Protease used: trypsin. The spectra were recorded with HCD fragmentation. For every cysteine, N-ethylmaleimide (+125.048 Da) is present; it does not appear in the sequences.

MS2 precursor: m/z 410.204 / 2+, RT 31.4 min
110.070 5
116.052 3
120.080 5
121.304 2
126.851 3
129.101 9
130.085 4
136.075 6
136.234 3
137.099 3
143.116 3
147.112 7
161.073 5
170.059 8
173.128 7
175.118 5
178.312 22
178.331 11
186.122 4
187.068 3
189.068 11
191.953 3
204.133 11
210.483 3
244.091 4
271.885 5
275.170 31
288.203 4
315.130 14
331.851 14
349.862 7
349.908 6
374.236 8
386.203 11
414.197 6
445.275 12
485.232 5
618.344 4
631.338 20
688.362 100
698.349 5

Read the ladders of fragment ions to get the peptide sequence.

Converting the precursor at m/z 410.204 (2+) to neutral mass gives 818.393 Da.

y ladder, starting at 19.018 for water plus a proton, read from the C-terminus:
y1 147.112: +128.094 = K
y2 204.133: +57.021 = G
y3 275.170: +71.037 = A
y4 374.236: +99.066 = V
y5 445.275: +71.039 = A
y? 631.338: +186.063 = possibly W, or A + D, or E + G
y? 688.362: +57.024 = G
Step from the final y ion to the whole peptide (MH+): 131.04 = M

Result: MG[gap 186.063]AVAGK, incomplete where a mass is shown.

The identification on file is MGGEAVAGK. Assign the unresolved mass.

The gap of 186.063 is GE, calculated 186.064.
Its calculated mass is 818.396 Da, and the precursor gives 818.393.

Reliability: 99%
Matched peaks: 129.101 (y1-H2O), 130.085 (y1-NH3), 147.112 (y1), 161.073 (a2), 186.122 (y2-H2O), 189.068 (b2), 204.133 (y2), 244.091 (int GGE), 275.170 (y3), 315.130 (int GGEA), 374.236 (y4), 445.275 (y5), 631.338 (y7), 688.362 (y8)